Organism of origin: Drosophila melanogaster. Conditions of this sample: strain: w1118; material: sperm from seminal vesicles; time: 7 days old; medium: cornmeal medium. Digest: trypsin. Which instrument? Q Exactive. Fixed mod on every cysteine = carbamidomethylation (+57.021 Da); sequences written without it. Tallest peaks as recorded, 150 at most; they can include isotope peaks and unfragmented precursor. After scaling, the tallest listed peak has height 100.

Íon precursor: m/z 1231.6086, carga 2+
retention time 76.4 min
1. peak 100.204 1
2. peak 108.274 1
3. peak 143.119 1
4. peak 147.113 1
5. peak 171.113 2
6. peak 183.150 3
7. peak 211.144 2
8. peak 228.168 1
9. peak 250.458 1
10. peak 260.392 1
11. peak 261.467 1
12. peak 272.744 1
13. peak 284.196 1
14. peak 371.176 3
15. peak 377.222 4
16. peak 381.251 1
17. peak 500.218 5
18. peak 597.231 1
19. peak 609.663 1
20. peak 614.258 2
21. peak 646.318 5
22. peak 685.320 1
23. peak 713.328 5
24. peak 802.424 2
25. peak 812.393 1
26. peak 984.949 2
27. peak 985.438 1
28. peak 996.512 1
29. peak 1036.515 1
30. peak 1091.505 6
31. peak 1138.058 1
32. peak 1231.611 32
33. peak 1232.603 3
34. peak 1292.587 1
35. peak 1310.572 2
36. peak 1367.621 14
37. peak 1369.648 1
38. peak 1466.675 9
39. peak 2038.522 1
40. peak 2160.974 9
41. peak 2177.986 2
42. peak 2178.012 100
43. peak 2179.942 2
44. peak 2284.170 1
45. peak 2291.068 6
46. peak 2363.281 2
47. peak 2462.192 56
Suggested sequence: GLIPLCENVVGCNSFRPGDMVK
Match confidence: 99%
Lower-ranked matches: nothing close
Modified residues: only the fixed ones
Mass error: +4.5 ppm
Matched intensity: 43%
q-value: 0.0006
Protein match: Cytosol aminopeptidase (S-Lap1, Q9VSM6)
Position in protein: 359-380
Protein's organism: Drosophila melanogaster
Measured neutral mass: 2461.203 Da
Peak labels: 143.119 = a2, 147.113 = y1, 171.113 = b2, 228.168 = y2-H2O, 284.196 = b3, 371.176 = int(PLC), 377.222 = y3, 381.251 = b4, 500.218 = int(PLCE), 614.258 = int(PLCEN), 646.318 = y6, 713.328 = int(PLCENV), 802.424 = y7, 984.949 = y17²⁺, 996.512 = b9, 1036.515 = y9, 1138.058 = y20-NH3²⁺, 1292.587 = y11-H2O, 1310.572 = y11, 1367.621 = y12, 1466.675 = y13, 2160.974 = y19-H2O, 2462.192 = parent